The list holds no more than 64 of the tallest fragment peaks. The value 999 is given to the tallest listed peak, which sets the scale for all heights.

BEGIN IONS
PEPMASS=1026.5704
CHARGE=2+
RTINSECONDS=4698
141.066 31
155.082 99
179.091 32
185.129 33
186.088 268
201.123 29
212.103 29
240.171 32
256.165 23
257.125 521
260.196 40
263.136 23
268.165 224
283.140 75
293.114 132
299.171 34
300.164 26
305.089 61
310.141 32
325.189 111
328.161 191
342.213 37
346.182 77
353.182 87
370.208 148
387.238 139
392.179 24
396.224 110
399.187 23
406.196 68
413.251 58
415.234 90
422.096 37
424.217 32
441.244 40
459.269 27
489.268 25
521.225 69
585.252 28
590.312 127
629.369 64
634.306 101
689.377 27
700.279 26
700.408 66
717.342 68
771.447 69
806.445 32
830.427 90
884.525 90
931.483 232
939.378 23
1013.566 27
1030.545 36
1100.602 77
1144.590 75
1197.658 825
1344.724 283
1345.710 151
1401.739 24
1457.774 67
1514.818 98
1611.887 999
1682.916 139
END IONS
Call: ANALAPGLFPSELAAGLIGNR 99%
Error: +4.8 ppm
Explained intensity: 65%
Bond coverage: 15 of 20
From protein: Uncharacterized protein (SMACR_09397, A0A8S8ZFY6)
Organism: Sordaria macrospora
Measured neutral mass: 2051.126 Da
Order not shown by the fragments: A1-N2, G7-L8, G16-L17, G19-R21
Fragment ions: 155.082: internal PG, 185.129: internal AL, 186.088: b2, 256.165: internal ALA, 257.125: b3, 268.165: internal PGL, 299.171: internal NAL, 342.213: a4, 346.182: y3, 353.182: b4-NH3, 370.208: b4, 413.251: a5, 415.234: internal PGLF, 424.217: b5-NH3, 441.244: b5, 459.269: y4, 629.369: y6, 700.408: y7, 771.447: y8, 806.445: y16^2, 884.525: y9, 1013.566: y10, 1100.602: y11, 1197.658: y12, 1344.724: y13, 1514.818: y15, 1611.887: y16, 1682.916: y17

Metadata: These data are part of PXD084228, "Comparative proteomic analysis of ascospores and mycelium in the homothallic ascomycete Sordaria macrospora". Species sampled: Sordaria macrospora. The digesting enzyme was trypsin. These are HCD spectra acquired on Q Exactive HF.